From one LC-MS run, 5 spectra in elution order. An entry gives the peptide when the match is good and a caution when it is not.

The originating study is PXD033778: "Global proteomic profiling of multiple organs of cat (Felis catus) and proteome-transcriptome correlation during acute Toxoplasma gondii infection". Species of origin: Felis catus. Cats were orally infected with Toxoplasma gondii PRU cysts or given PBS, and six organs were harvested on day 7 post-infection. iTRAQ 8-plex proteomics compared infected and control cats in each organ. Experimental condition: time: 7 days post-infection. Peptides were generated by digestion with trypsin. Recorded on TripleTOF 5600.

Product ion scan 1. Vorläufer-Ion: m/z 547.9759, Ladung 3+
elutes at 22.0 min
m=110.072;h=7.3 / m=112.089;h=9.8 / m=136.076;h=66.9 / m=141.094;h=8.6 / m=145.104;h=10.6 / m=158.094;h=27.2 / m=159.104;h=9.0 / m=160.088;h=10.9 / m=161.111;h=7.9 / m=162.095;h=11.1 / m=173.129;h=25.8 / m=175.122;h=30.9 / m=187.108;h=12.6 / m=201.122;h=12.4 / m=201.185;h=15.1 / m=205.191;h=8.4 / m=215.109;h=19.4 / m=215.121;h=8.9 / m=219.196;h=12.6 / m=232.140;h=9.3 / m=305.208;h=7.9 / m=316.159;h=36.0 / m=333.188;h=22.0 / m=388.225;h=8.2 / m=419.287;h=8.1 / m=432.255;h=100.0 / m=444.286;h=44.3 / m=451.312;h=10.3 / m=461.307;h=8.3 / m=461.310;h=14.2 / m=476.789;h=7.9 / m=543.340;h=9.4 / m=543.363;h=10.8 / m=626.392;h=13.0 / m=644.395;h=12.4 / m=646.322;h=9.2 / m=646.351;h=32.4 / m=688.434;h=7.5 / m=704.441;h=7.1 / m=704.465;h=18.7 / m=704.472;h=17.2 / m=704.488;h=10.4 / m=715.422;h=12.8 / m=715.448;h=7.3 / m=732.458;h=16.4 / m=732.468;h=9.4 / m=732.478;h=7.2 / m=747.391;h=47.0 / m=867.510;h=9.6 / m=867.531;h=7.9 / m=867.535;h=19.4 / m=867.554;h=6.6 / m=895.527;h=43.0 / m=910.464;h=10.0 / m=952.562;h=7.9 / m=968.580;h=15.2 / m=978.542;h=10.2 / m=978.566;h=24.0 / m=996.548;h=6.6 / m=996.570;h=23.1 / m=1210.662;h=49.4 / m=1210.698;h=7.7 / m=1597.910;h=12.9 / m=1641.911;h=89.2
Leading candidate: [iTRAQ8plex]-RVTAYTVDVTGR - very strong
Modifications: an iTRAQ 8-plex tag on the N-terminus
Formula: C64[13C]7H120N21[15N]O22
Error: -5.7 ppm
Observed mass: 1640.906 Da
Residues whose order the peaks leave open: V2-A4, V7-D8
Ion assignments:
m=110.072;h=7.3 "n/a" / m=112.089;h=9.8 "n/a" / m=136.076;h=66.9 "Y immonium" / m=141.094;h=8.6 "n/a" / m=145.104;h=10.6 "n/a" / m=158.094;h=27.2 "y1-NH3" / m=159.104;h=9.0 "n/a" / m=160.088;h=10.9 "n/a" / m=161.111;h=7.9 "n/a" / m=162.095;h=11.1 "n/a" / m=173.129;h=25.8 "internal VT-CO" / m=175.122;h=30.9 "y1" / m=187.108;h=12.6 "n/a" / m=201.122;h=12.4 "internal VT" / m=201.185;h=15.1 "n/a" / m=205.191;h=8.4 "n/a" / m=215.109;h=19.4 "n/a" / m=215.121;h=8.9 "n/a" / m=219.196;h=12.6 "n/a" / m=232.140;h=9.3 "y2" / m=305.208;h=7.9 "n/a" / m=316.159;h=36.0 "y3-NH3" / m=333.188;h=22.0 "y3" / m=388.225;h=8.2 "n/a" / m=419.287;h=8.1 "n/a" / m=432.255;h=100.0 "y4" / m=444.286;h=44.3 "n/a" / m=451.312;h=10.3 "n/a" / m=461.307;h=8.3 "n/a" / m=461.310;h=14.2 "b1" / m=476.789;h=7.9 "n/a" / m=543.340;h=9.4 "n/a" / m=543.363;h=10.8 "b2-NH3" / m=626.392;h=13.0 "n/a" / m=644.395;h=12.4 "b3-NH3" / m=646.322;h=9.2 "n/a" / m=646.351;h=32.4 "y6" / m=688.434;h=7.5 "n/a" / m=704.441;h=7.1 "n/a" / m=704.465;h=18.7 "n/a" / m=704.472;h=17.2 "a4" / m=704.488;h=10.4 "n/a" / m=715.422;h=12.8 "n/a" / m=715.448;h=7.3 "b4-NH3" / m=732.458;h=16.4 "n/a" / m=732.468;h=9.4 "b4" / m=732.478;h=7.2 "n/a" / m=747.391;h=47.0 "y7" / m=867.510;h=9.6 "n/a" / m=867.531;h=7.9 "n/a" / m=867.535;h=19.4 "a5" / m=867.554;h=6.6 "n/a" / m=895.527;h=43.0 "b5" / m=910.464;h=10.0 "y8" / m=952.562;h=7.9 "n/a" / m=968.580;h=15.2 "a6" / m=978.542;h=10.2 "n/a" / m=978.566;h=24.0 "b6-H2O" / m=996.548;h=6.6 "n/a" / m=996.570;h=23.1 "b6" / m=1210.662;h=49.4 "b8" / m=1210.698;h=7.7 "n/a" / m=1597.910;h=12.9 "n/a" / m=1641.911;h=89.2 "p"

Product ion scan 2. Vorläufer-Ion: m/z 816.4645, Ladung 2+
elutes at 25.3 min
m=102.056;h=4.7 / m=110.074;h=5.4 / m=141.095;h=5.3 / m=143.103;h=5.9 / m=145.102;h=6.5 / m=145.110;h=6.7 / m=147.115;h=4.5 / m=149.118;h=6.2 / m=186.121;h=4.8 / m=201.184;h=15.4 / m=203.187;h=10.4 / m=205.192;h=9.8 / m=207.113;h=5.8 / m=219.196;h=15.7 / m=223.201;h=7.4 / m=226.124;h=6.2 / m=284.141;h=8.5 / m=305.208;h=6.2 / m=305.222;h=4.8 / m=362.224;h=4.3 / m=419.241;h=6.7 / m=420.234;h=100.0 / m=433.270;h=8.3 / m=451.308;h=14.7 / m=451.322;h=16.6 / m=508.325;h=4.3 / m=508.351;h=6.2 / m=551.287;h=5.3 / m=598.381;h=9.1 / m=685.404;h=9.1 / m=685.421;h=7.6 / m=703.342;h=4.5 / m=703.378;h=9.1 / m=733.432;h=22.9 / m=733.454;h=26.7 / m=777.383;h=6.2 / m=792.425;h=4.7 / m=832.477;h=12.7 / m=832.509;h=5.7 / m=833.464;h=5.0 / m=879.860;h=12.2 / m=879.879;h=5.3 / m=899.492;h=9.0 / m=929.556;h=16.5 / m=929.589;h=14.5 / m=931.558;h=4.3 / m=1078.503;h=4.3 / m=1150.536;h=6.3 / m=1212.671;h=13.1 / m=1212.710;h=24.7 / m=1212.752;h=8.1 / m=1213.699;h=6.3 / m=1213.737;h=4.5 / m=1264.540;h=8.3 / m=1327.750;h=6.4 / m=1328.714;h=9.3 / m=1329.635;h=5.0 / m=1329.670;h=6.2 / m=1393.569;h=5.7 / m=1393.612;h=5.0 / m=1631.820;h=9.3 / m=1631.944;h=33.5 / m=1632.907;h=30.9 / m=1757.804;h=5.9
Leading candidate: [iTRAQ8plex]-DPWPVPQGK[iTRAQ8plex] - very strong
Modifications: an iTRAQ 8-plex tag on the N-terminus and an iTRAQ 8-plex tag on K9
Formula: C62[13C]14H118N18[15N]2O19
Error: -9.1 ppm
Observed mass: 1630.914 Da
Residues whose order the peaks leave open: P2-W3, P6-G8
Ion assignments:
m=102.056;h=4.7 "n/a" / m=110.074;h=5.4 "n/a" / m=141.095;h=5.3 "n/a" / m=143.103;h=5.9 "n/a" / m=145.102;h=6.5 "n/a" / m=145.110;h=6.7 "n/a" / m=147.115;h=4.5 "n/a" / m=149.118;h=6.2 "n/a" / m=186.121;h=4.8 "n/a" / m=201.184;h=15.4 "n/a" / m=203.187;h=10.4 "n/a" / m=205.192;h=9.8 "n/a" / m=207.113;h=5.8 "n/a" / m=219.196;h=15.7 "n/a" / m=223.201;h=7.4 "n/a" / m=226.124;h=6.2 "n/a" / m=284.141;h=8.5 "n/a" / m=305.208;h=6.2 "n/a" / m=305.222;h=4.8 "n/a" / m=362.224;h=4.3 "n/a" / m=419.241;h=6.7 "n/a" / m=420.234;h=100.0 "b1" / m=433.270;h=8.3 "n/a" / m=451.308;h=14.7 "n/a" / m=451.322;h=16.6 "y1" / m=508.325;h=4.3 "n/a" / m=508.351;h=6.2 "n/a" / m=551.287;h=5.3 "n/a" / m=598.381;h=9.1 "n/a" / m=685.404;h=9.1 "n/a" / m=685.421;h=7.6 "n/a" / m=703.342;h=4.5 "n/a" / m=703.378;h=9.1 "b3" / m=733.432;h=22.9 "n/a" / m=733.454;h=26.7 "y4" / m=777.383;h=6.2 "n/a" / m=792.425;h=4.7 "n/a" / m=832.477;h=12.7 "n/a" / m=832.509;h=5.7 "y5" / m=833.464;h=5.0 "n/a" / m=879.860;h=12.2 "n/a" / m=879.879;h=5.3 "n/a" / m=899.492;h=9.0 "b5" / m=929.556;h=16.5 "y6" / m=929.589;h=14.5 "n/a" / m=931.558;h=4.3 "n/a" / m=1078.503;h=4.3 "n/a" / m=1150.536;h=6.3 "n/a" / m=1212.671;h=13.1 "n/a" / m=1212.710;h=24.7 "y8" / m=1212.752;h=8.1 "n/a" / m=1213.699;h=6.3 "n/a" / m=1213.737;h=4.5 "n/a" / m=1264.540;h=8.3 "n/a" / m=1327.750;h=6.4 "n/a" / m=1328.714;h=9.3 "n/a" / m=1329.635;h=5.0 "n/a" / m=1329.670;h=6.2 "n/a" / m=1393.569;h=5.7 "n/a" / m=1393.612;h=5.0 "n/a" / m=1631.820;h=9.3 "n/a" / m=1631.944;h=33.5 "p" / m=1632.907;h=30.9 "n/a" / m=1757.804;h=5.9 "n/a"

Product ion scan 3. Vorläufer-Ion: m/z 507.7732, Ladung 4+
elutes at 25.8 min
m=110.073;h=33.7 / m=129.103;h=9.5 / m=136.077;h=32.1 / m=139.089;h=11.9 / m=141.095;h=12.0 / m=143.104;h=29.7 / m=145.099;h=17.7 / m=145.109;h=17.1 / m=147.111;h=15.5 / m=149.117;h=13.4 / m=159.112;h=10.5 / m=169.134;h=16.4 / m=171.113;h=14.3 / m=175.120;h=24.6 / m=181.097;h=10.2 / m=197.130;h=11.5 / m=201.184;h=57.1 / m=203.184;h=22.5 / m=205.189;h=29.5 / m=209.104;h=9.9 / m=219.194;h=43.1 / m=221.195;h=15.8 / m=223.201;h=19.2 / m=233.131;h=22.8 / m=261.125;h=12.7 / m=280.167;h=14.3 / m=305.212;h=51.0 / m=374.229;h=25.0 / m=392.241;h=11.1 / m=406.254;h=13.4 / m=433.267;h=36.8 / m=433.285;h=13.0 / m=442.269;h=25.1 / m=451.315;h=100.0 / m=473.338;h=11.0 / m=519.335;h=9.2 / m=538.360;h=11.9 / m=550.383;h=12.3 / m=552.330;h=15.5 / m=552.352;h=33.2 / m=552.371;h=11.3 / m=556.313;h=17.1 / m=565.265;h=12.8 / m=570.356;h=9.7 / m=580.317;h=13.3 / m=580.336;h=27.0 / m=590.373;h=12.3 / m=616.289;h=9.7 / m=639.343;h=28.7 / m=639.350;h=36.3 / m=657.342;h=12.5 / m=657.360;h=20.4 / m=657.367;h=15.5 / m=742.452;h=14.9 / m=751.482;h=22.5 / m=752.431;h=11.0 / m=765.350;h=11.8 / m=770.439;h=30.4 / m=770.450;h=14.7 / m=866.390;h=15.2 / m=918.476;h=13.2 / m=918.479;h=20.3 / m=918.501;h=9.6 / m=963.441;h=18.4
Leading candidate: [iTRAQ8plex]-HGGTIPVVPTAEFQDR - very strong
Modifications: an iTRAQ 8-plex tag on the N-terminus
Formula: C83[13C]7H142N25[15N]O27
Error: -5.2 ppm
Observed mass: 2027.064 Da
Residues whose order the peaks leave open: P6-V8, A11-E12, F13-D15
Ion assignments:
m=110.073;h=33.7 "H immonium" / m=129.103;h=9.5 "n/a" / m=136.077;h=32.1 "n/a" / m=139.089;h=11.9 "n/a" / m=141.095;h=12.0 "n/a" / m=143.104;h=29.7 "n/a" / m=145.099;h=17.7 "n/a" / m=145.109;h=17.1 "n/a" / m=147.111;h=15.5 "n/a" / m=149.117;h=13.4 "n/a" / m=159.112;h=10.5 "n/a" / m=169.134;h=16.4 "n/a" / m=171.113;h=14.3 "n/a" / m=175.120;h=24.6 "y1" / m=181.097;h=10.2 "n/a" / m=197.130;h=11.5 "n/a" / m=201.184;h=57.1 "n/a" / m=203.184;h=22.5 "n/a" / m=205.189;h=29.5 "n/a" / m=209.104;h=9.9 "n/a" / m=219.194;h=43.1 "n/a" / m=221.195;h=15.8 "n/a" / m=223.201;h=19.2 "n/a" / m=233.131;h=22.8 "n/a" / m=261.125;h=12.7 "n/a" / m=280.167;h=14.3 "n/a" / m=305.212;h=51.0 "intact tag" / m=374.229;h=25.0 "n/a" / m=392.241;h=11.1 "n/a" / m=406.254;h=13.4 "n/a" / m=433.267;h=36.8 "n/a" / m=433.285;h=13.0 "n/a" / m=442.269;h=25.1 "b1" / m=451.315;h=100.0 "n/a" / m=473.338;h=11.0 "n/a" / m=519.335;h=9.2 "n/a" / m=538.360;h=11.9 "n/a" / m=550.383;h=12.3 "n/a" / m=552.330;h=15.5 "n/a" / m=552.352;h=33.2 "n/a" / m=552.371;h=11.3 "n/a" / m=556.313;h=17.1 "b3" / m=565.265;h=12.8 "y4" / m=570.356;h=9.7 "n/a" / m=580.317;h=13.3 "n/a" / m=580.336;h=27.0 "n/a" / m=590.373;h=12.3 "n/a" / m=616.289;h=9.7 "n/a" / m=639.343;h=28.7 "n/a" / m=639.350;h=36.3 "b4-H2O" / m=657.342;h=12.5 "n/a" / m=657.360;h=20.4 "b4" / m=657.367;h=15.5 "n/a" / m=742.452;h=14.9 "a5" / m=751.482;h=22.5 "n/a" / m=752.431;h=11.0 "b5-H2O" / m=765.350;h=11.8 "y6" / m=770.439;h=30.4 "n/a" / m=770.450;h=14.7 "b5" / m=866.390;h=15.2 "y7" / m=918.476;h=13.2 "n/a" / m=918.479;h=20.3 "b15-H2O(2+)" / m=918.501;h=9.6 "n/a" / m=963.441;h=18.4 "y8"

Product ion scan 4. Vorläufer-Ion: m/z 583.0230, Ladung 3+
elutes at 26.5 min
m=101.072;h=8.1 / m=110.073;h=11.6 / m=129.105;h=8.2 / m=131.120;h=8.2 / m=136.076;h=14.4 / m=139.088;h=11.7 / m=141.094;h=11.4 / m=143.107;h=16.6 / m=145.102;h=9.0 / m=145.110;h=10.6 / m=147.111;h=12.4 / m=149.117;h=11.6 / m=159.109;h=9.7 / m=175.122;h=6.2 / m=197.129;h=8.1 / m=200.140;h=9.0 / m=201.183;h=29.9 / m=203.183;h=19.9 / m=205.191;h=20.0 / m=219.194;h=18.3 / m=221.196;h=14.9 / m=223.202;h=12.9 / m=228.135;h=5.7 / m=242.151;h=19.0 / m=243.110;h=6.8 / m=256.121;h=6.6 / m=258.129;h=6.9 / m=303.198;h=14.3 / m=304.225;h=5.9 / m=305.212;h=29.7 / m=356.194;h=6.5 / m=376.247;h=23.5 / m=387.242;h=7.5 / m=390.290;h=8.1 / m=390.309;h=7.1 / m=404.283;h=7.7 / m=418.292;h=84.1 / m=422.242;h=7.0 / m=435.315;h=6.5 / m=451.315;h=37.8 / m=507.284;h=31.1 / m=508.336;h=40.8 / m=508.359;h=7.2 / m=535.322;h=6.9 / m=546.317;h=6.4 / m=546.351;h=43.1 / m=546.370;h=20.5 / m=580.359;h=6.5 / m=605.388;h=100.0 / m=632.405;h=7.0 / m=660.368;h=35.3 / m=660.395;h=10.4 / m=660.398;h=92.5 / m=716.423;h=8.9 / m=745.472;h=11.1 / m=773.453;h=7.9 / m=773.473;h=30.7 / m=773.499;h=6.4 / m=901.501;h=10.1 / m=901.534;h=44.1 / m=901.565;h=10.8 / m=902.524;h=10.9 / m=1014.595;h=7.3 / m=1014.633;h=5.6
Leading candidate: [iTRAQ8plex]-LQNLQLQPGK[iTRAQ8plex] - very strong
Modifications: an iTRAQ 8-plex tag on the N-terminus and an iTRAQ 8-plex tag on K10
Formula: C64[13C]14H135N21[15N]2O21
Error: -8.1 ppm
Observed mass: 1746.047 Da
Residues whose order the peaks leave open: L6-Q7
Ion assignments:
m=101.072;h=8.1 "n/a" / m=110.073;h=11.6 "n/a" / m=129.105;h=8.2 "n/a" / m=131.120;h=8.2 "n/a" / m=136.076;h=14.4 "n/a" / m=139.088;h=11.7 "n/a" / m=141.094;h=11.4 "n/a" / m=143.107;h=16.6 "n/a" / m=145.102;h=9.0 "n/a" / m=145.110;h=10.6 "n/a" / m=147.111;h=12.4 "n/a" / m=149.117;h=11.6 "n/a" / m=159.109;h=9.7 "n/a" / m=175.122;h=6.2 "n/a" / m=197.129;h=8.1 "n/a" / m=200.140;h=9.0 "internal NL-CO" / m=201.183;h=29.9 "n/a" / m=203.183;h=19.9 "n/a" / m=205.191;h=20.0 "n/a" / m=219.194;h=18.3 "n/a" / m=221.196;h=14.9 "n/a" / m=223.202;h=12.9 "n/a" / m=228.135;h=5.7 "internal NL" / m=242.151;h=19.0 "n/a" / m=243.110;h=6.8 "n/a" / m=256.121;h=6.6 "n/a" / m=258.129;h=6.9 "n/a" / m=303.198;h=14.3 "y3(2+)" / m=304.225;h=5.9 "n/a" / m=305.212;h=29.7 "intact tag" / m=356.194;h=6.5 "n/a" / m=376.247;h=23.5 "n/a" / m=387.242;h=7.5 "n/a" / m=390.290;h=8.1 "n/a" / m=390.309;h=7.1 "n/a" / m=404.283;h=7.7 "n/a" / m=418.292;h=84.1 "b1" / m=422.242;h=7.0 "n/a" / m=435.315;h=6.5 "n/a" / m=451.315;h=37.8 "y1" / m=507.284;h=31.1 "n/a" / m=508.336;h=40.8 "y2" / m=508.359;h=7.2 "n/a" / m=535.322;h=6.9 "n/a" / m=546.317;h=6.4 "n/a" / m=546.351;h=43.1 "b2" / m=546.370;h=20.5 "n/a" / m=580.359;h=6.5 "n/a" / m=605.388;h=100.0 "y3" / m=632.405;h=7.0 "a3" / m=660.368;h=35.3 "n/a" / m=660.395;h=10.4 "n/a" / m=660.398;h=92.5 "b3" / m=716.423;h=8.9 "y4-NH3" / m=745.472;h=11.1 "n/a" / m=773.453;h=7.9 "n/a" / m=773.473;h=30.7 "b4" / m=773.499;h=6.4 "n/a" / m=901.501;h=10.1 "n/a" / m=901.534;h=44.1 "b5" / m=901.565;h=10.8 "n/a" / m=902.524;h=10.9 "n/a" / m=1014.595;h=7.3 "n/a" / m=1014.633;h=5.6 "n/a"

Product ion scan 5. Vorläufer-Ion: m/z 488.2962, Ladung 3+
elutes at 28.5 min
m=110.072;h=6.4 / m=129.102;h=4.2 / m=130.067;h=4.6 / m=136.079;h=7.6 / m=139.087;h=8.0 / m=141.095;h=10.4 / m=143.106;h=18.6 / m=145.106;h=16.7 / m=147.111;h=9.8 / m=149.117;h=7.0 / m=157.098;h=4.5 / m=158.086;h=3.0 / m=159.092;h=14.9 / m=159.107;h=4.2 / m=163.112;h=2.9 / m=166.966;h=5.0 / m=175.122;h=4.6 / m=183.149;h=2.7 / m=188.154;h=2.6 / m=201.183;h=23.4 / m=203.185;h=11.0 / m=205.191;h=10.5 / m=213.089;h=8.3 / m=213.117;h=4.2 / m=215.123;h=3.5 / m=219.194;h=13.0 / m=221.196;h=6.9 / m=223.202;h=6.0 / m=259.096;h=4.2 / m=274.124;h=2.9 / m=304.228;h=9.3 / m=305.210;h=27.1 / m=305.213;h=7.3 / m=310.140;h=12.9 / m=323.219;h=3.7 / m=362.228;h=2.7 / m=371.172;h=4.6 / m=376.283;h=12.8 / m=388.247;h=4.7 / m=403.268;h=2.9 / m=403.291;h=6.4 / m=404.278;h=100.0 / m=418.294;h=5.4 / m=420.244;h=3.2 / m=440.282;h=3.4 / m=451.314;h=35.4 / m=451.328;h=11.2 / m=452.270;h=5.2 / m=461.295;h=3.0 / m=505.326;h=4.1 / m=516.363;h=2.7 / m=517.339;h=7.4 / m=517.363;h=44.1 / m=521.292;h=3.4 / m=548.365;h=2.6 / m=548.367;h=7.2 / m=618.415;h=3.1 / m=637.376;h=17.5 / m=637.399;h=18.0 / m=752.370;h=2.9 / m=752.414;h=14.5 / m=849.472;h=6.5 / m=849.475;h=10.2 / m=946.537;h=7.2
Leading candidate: [iTRAQ8plex]-IVTSEEVILR - moderate
Observed mass: 1461.867 Da
Ion assignments:
m=110.072;h=6.4 "n/a" / m=129.102;h=4.2 "n/a" / m=130.067;h=4.6 "n/a" / m=136.079;h=7.6 "n/a" / m=139.087;h=8.0 "n/a" / m=141.095;h=10.4 "n/a" / m=143.106;h=18.6 "n/a" / m=145.106;h=16.7 "n/a" / m=147.111;h=9.8 "n/a" / m=149.117;h=7.0 "n/a" / m=157.098;h=4.5 "n/a" / m=158.086;h=3.0 "n/a" / m=159.092;h=14.9 "n/a" / m=159.107;h=4.2 "n/a" / m=163.112;h=2.9 "n/a" / m=166.966;h=5.0 "n/a" / m=175.122;h=4.6 "y1" / m=183.149;h=2.7 "n/a" / m=188.154;h=2.6 "n/a" / m=201.183;h=23.4 "n/a" / m=203.185;h=11.0 "n/a" / m=205.191;h=10.5 "n/a" / m=213.089;h=8.3 "n/a" / m=213.117;h=4.2 "n/a" / m=215.123;h=3.5 "n/a" / m=219.194;h=13.0 "n/a" / m=221.196;h=6.9 "n/a" / m=223.202;h=6.0 "n/a" / m=259.096;h=4.2 "n/a" / m=274.124;h=2.9 "n/a" / m=304.228;h=9.3 "n/a" / m=305.210;h=27.1 "n/a" / m=305.213;h=7.3 "intact tag" / m=310.140;h=12.9 "n/a" / m=323.219;h=3.7 "n/a" / m=362.228;h=2.7 "n/a" / m=371.172;h=4.6 "n/a" / m=376.283;h=12.8 "n/a" / m=388.247;h=4.7 "n/a" / m=403.268;h=2.9 "n/a" / m=403.291;h=6.4 "n/a" / m=404.278;h=100.0 "n/a" / m=418.294;h=5.4 "b1" / m=420.244;h=3.2 "n/a" / m=440.282;h=3.4 "n/a" / m=451.314;h=35.4 "n/a" / m=451.328;h=11.2 "n/a" / m=452.270;h=5.2 "n/a" / m=461.295;h=3.0 "n/a" / m=505.326;h=4.1 "n/a" / m=516.363;h=2.7 "n/a" / m=517.339;h=7.4 "n/a" / m=517.363;h=44.1 "b2" / m=521.292;h=3.4 "n/a" / m=548.365;h=2.6 "n/a" / m=548.367;h=7.2 "n/a" / m=618.415;h=3.1 "b3" / m=637.376;h=17.5 "n/a" / m=637.399;h=18.0 "n/a" / m=752.370;h=2.9 "n/a" / m=752.414;h=14.5 "n/a" / m=849.472;h=6.5 "n/a" / m=849.475;h=10.2 "n/a" / m=946.537;h=7.2 "y8"